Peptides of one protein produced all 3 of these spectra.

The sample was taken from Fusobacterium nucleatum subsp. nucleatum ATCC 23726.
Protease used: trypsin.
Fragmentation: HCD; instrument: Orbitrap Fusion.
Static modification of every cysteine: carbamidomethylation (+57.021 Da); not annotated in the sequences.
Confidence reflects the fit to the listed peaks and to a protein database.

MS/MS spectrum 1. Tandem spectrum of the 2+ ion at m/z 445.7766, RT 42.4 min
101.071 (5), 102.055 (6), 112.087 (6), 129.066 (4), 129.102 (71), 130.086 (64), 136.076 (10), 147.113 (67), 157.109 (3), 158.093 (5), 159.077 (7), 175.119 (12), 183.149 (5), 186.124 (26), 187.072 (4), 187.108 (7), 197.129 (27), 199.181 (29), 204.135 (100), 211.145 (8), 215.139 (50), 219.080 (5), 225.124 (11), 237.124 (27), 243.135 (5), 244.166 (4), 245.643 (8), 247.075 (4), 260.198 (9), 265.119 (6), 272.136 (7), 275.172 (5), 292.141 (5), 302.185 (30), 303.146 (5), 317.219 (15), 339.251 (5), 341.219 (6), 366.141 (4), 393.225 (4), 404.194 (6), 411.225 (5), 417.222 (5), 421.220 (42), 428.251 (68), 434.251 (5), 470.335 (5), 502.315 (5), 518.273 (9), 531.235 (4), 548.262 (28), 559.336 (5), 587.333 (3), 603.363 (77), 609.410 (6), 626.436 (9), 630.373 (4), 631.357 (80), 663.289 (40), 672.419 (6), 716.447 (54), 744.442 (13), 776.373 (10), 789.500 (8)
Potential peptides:
1. TYRPLIK (99%)
Peak labels: 112.087 -> immonium R-NH3, 129.102 -> y1-H2O, 130.086 -> y1-NH3, 136.076 -> immonium Y, 147.113 -> y1, 237.124 -> a2, 260.198 -> y2, 265.119 -> b2, 393.225 -> a3, 404.194 -> b3-NH3, 421.220 -> b3, 470.335 -> y4, 518.273 -> b4, 603.363 -> a5, 609.410 -> y5-NH3, 626.436 -> y5, 631.357 -> b5, 716.447 -> a6, 744.442 -> b6, 789.500 -> y6
Probably co-isolated: IIDMQNR, 2+, precursor 445.23. Ions: 175.119 -> y1, 417.222 -> y3, 548.262 -> y4, 663.289 -> y5, 776.373 -> y6

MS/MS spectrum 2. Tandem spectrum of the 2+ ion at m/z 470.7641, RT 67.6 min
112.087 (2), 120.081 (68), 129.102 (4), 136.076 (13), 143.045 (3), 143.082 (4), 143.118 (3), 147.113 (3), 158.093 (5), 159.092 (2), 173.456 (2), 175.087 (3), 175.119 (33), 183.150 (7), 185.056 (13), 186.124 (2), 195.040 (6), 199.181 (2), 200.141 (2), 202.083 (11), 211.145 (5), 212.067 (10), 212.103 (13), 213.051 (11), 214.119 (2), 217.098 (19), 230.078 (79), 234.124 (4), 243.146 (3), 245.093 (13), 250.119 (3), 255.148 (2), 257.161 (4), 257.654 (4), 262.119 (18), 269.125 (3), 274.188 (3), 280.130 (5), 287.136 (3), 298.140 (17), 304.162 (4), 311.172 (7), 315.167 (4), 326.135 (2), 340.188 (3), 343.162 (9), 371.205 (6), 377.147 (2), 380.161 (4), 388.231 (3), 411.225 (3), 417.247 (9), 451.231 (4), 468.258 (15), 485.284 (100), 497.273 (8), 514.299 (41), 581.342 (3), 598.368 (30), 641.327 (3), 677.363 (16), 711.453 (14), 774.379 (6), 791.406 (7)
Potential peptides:
1. DNLLPNVR (99%)
Peak labels: 112.087 -> immonium R-NH3, 158.093 -> y1-NH3, 175.119 -> y1, 183.150 -> internal LP-CO, 186.124 -> internal NV-CO, 202.083 -> a2, 211.145 -> internal LP, 212.067 -> b2-H2O, 212.103 -> internal PN, 213.051 -> b2-NH3, 214.119 -> internal NV, 230.078 -> b2, 243.146 -> y4++, 257.161 -> y2-NH3, 274.188 -> y2, 311.172 -> internal PNV, 315.167 -> a3, 326.135 -> b3-NH3, 343.162 -> b3, 371.205 -> y3-NH3, 388.231 -> y3, 468.258 -> y4-NH3, 485.284 -> y4, 581.342 -> y5-NH3, 598.368 -> y5, 711.453 -> y6

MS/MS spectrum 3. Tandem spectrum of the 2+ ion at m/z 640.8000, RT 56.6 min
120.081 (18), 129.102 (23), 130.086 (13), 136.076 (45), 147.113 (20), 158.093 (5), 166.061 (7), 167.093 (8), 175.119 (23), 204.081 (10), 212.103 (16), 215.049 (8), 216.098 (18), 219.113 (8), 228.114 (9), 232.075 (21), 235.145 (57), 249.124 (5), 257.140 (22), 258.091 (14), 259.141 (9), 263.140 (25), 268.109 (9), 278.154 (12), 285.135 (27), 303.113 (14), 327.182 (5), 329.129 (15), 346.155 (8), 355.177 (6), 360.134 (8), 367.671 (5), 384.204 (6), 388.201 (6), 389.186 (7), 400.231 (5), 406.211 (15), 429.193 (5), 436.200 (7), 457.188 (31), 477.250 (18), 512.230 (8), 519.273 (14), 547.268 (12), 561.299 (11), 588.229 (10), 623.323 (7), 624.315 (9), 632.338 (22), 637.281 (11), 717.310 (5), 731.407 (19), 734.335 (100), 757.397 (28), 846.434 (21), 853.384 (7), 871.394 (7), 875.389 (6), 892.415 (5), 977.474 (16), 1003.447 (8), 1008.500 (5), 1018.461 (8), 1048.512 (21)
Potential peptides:
1. YVFHPCAQMK (99%)
Peak labels: 120.081 -> immonium F, 129.102 -> y1-H2O, 130.086 -> y1-NH3, 136.076 -> immonium Y, 147.113 -> y1, 235.145 -> a2, 257.140 -> internal FH-CO, 258.091 -> internal PC, 263.140 -> b2, 278.154 -> y2, 285.135 -> internal FH, 329.129 -> internal PCA, 360.134 -> internal CAQ, 367.671 -> y6++, 384.204 -> internal VFH, 388.201 -> y3-H2O, 389.186 -> y3-NH3, 406.211 -> y3, 429.193 -> b7-H2O++, 436.200 -> y7++, 457.188 -> internal PCAQ, 477.250 -> y4, 519.273 -> a4, 547.268 -> b4, 588.229 -> internal PCAQM, 637.281 -> y5, 717.310 -> y6-NH3, 734.335 -> y6, 871.394 -> y7, 875.389 -> b7, 1003.447 -> b8, 1018.461 -> y8
Probably co-isolated: ACAMDVAGETVR, 2+, precursor 640.29. Ions: 175.119 -> y1, 232.075 -> b2, 303.113 -> b3, 561.299 -> y5, 632.338 -> y6, 731.407 -> y7, 846.434 -> y8, 977.474 -> y9, 1048.512 -> y10

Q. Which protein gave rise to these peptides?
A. Adenosylmethionine-8-amino-7-oxononanoate aminotransferase (bioA, D5RA44).

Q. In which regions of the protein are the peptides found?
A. YVFHPCAQMK (15-24), TYRPLIK (169-175), DNLLPNVR (386-393).

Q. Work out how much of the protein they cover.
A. Of 446 residues, they cover 25 (6%).